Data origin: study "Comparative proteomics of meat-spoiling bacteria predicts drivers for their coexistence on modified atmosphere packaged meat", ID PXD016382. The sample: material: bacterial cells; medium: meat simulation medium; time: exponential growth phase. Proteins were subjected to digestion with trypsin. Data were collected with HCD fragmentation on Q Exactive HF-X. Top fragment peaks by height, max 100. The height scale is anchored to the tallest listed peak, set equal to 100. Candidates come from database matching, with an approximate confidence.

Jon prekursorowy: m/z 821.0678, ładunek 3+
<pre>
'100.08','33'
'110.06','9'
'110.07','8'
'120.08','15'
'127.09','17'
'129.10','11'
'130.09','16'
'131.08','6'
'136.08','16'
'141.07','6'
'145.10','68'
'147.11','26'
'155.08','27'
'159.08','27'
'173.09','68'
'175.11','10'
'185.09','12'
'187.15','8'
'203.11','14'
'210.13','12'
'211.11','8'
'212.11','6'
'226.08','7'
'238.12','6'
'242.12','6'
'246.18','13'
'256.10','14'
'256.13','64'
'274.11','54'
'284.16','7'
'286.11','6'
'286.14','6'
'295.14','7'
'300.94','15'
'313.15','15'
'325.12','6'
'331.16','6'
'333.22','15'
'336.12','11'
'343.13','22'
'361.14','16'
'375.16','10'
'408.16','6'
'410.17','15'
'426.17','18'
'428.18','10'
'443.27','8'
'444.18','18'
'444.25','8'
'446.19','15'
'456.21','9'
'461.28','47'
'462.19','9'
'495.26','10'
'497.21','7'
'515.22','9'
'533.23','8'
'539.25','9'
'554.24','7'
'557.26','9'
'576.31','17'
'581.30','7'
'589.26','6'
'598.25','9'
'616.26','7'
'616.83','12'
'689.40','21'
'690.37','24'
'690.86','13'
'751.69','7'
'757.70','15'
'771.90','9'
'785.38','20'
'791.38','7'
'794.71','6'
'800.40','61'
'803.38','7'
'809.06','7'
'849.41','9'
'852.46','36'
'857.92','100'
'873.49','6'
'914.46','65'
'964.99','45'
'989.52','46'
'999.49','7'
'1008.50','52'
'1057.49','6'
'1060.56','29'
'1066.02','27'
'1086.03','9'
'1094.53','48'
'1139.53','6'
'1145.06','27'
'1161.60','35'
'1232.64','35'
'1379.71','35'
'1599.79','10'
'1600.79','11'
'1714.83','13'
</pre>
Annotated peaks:
147.11  y1 +K
246.18  y2 +V
333.22  y3 +S
461.28  y4 +Q
576.31  y5 +D
689.40  y6 +L
852.46  y7 +Y
989.52  y8 +H
495.26  y8 2+
1060.56  y9 +A
1161.60  y10 +T
581.30  y10 2+
1232.64  y11 +A
616.83  y11 2+
1379.71  y12 +F
771.90  y13 2+ +Y
1599.79  y14 +G
800.40  y14 2+
1714.83  y15 +D
857.92  y15 2+
914.46  y16 2+ +I
964.99  y17 2+ +T
1008.50  y18 2+ +S
1066.02  y19 2+ +D
1094.53  y20 2+ +G
1145.06  y21 2+ +T
173.09  b2 +AT
331.16  b4 +TG
446.19  b5 +D
533.23  b6 +S
129.10  y1-H2O
130.09  y1-NH3
443.27  y4-H2O
444.25  y4-NH3
849.41  y15-NH3 2+
999.49  y18-H2O 2+
1057.49  y19-NH3 2+
155.08  b2-H2O
256.13  b3-H2O
313.15  b4-H2O
428.18  b5-H2O
515.22  b6-H2O
616.26  b7-H2O
145.10  a2
131.08  internal-TG-CO
141.07  internal-TG-H2O
159.08  internal-TG
175.11  internal-TT-CO
185.09  internal-TT-H2O
203.11  internal-TT
256.10  internal-TGD-H2O
274.11  internal-TGD
286.14  internal-IDG
336.12  internal-DGY
361.14  internal-TGDS
375.16  internal-TTGD
110.07  H immonium
120.08  F immonium
136.08  Y immonium
1600.79  y14 iso1
Interpretation: ATTGDSTIDGYFATAHYLDQSVK [almost certain]
Modified residues: none; Molecular formula: C108H161N27O39; Precursor mass error: +15.1 ppm; Bond coverage: 21 of 22; Protein: LTA synthase family protein (RAK27_01145, A0AAW9K4K4); Protein's organism: Carnobacterium maltaromaticum; Measured neutral mass: 2460.182 Da; Order taken from the database: A1-T2